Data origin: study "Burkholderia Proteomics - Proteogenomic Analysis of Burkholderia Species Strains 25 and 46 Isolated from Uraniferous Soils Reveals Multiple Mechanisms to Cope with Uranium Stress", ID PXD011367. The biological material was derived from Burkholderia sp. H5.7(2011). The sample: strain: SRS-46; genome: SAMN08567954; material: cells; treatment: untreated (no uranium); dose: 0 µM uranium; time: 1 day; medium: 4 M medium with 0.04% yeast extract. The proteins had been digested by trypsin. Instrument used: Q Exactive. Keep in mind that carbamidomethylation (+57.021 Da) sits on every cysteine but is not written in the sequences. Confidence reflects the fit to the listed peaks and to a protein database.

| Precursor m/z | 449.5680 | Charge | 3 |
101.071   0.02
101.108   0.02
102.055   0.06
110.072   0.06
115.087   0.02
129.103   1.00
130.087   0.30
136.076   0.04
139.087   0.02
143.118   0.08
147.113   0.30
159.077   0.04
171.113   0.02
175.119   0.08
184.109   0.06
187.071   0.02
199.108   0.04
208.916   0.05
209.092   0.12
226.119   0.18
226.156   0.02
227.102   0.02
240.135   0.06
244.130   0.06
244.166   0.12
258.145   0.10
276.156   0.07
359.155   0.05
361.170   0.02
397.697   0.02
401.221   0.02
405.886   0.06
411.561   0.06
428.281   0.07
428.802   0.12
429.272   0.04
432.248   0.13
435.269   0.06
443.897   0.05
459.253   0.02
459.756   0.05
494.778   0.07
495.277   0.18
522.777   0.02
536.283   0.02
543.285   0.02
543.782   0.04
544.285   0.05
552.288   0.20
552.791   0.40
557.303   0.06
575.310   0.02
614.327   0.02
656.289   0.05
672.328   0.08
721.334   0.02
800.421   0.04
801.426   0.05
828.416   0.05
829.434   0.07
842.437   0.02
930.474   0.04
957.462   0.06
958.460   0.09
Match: DKDALTRDGVEK (confident, 99%)
Molecular formula: C55H95N17O22 | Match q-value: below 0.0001 | Measured neutral mass: 1345.682 Da
Fragment assignments: Imm-K at 101.11, Imm-E at 102.06, y1-H2O at 129.10, y1-NH3 at 130.09, y1 at 147.11, b2-H2O at 226.12, b2-NH3 at 227.10, b2 at 244.13, y2-H2O at 258.15, y2 at 276.16, b3 at 359.16, y4 at 432.25, precursor-NH3^3 at 443.90, y8^2 at 459.25, y9^2 at 494.78, b10^2 at 536.28, b5 at 543.29, y10-NH3^2 at 543.78, y10-NH3^2 13C at 544.29, y10^2 at 552.29, b7 at 800.42